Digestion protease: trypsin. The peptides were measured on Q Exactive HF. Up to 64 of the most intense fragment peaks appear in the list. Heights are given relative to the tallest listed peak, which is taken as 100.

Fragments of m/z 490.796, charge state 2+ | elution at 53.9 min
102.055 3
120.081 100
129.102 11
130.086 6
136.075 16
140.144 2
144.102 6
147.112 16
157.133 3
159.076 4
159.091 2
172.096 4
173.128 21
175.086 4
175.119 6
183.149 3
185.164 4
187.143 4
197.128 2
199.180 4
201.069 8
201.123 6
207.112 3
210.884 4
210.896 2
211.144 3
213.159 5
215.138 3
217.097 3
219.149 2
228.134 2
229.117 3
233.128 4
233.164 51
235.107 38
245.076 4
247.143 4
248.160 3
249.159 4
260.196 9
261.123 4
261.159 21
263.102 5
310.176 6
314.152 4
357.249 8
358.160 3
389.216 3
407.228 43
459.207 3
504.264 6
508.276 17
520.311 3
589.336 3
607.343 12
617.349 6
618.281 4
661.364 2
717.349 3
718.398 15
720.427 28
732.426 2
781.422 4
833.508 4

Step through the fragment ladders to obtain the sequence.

With a charge of 2+, the precursor at m/z 490.796 amounts to 979.577 Da as a neutral molecule.

y ions read from the C-terminal end; the starting point is water plus a proton (19.018):
y1 147.112: +128.094 = K
y2 310.176: +163.064 = Y
y3 407.228: +97.052 = P
y4 508.276: +101.048 = T
y5 607.343: +99.067 = V
y6 720.427: +113.084 = L/I
y7 833.508: +113.081 = L/I
What is left from the last y ion to MH+: 147.08 = F

Sequence matched: FLIVTPYK (theoretical mass 979.574 Da). The steps do not tell L from I, so the letters chosen there are not shown by the ladders.

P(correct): 0.99
Marked peaks: 120.081 imm. F, 129.102 y1-18, 130.086 y1-17, 136.075 imm. Y, 147.112 y1, 173.128 internal VT-28, 185.164 internal IV-28, 201.123 internal VT, 213.159 internal IV, 233.128 internal PY-28, 233.164 a2, 261.123 internal PY, 261.159 b2, 310.176 y2, 389.216 y3-18, 407.228 y3, 508.276 y4, 589.336 y5-18, 607.343 y5, 720.427 y6, 833.508 y7